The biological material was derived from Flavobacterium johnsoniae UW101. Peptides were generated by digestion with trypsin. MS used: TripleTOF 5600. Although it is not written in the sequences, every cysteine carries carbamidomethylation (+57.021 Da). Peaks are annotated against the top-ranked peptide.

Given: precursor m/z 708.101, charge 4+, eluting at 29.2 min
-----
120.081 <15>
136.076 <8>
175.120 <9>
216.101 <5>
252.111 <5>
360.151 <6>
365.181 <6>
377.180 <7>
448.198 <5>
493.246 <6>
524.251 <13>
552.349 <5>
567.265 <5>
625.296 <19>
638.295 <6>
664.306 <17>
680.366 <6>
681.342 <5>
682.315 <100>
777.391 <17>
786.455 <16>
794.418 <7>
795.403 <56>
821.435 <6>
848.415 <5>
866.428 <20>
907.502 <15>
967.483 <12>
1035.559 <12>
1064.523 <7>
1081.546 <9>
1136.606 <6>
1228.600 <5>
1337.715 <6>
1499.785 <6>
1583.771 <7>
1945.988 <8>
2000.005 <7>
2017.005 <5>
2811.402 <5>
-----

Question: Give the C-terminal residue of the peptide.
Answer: Arginine, i.e. R.

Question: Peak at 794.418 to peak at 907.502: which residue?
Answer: Peak-to-peak difference 113.084; matches leucine or isoleucine (L/I), residue mass 113.084.

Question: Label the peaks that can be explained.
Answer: y1 +R = 175.12, y3 +SD = 377.18, y4 +F = 524.25, y5 +T = 625.30, y6 +G = 682.32, y7 +I = 795.40, y8 +A = 866.43, y9 +T = 967.48, y10 +N = 1081.55, y11 +F = 1228.60, b6 = 680.37, b7 +N = 794.42, b8 +L = 907.50, b9 +Q = 1035.56, b10 +T = 1136.61, y3-NH3 = 360.15, y6-H2O = 664.31, y8-H2O = 848.42, b7-NH3 = 777.39, b14-H2O = 1583.77, b18-H2O = 2017.01, int(TN) = 216.10, int(HN) = 252.11, int(HNLQ) = 493.25, F immonium = 120.08, Y immonium = 136.08

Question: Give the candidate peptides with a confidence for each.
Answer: LTNTLHNLQTSNYTFNTAIGTFSDR 99%

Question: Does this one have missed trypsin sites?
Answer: Zero.

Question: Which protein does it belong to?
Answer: T9SS sorting signal type C domain-containing protein (Fjoh_0803, A5FLT3), residues 995 to 1019.

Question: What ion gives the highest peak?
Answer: m/z 682.315 is identified as y6, representing the last 6 residues (GTFSDR), charge 1+.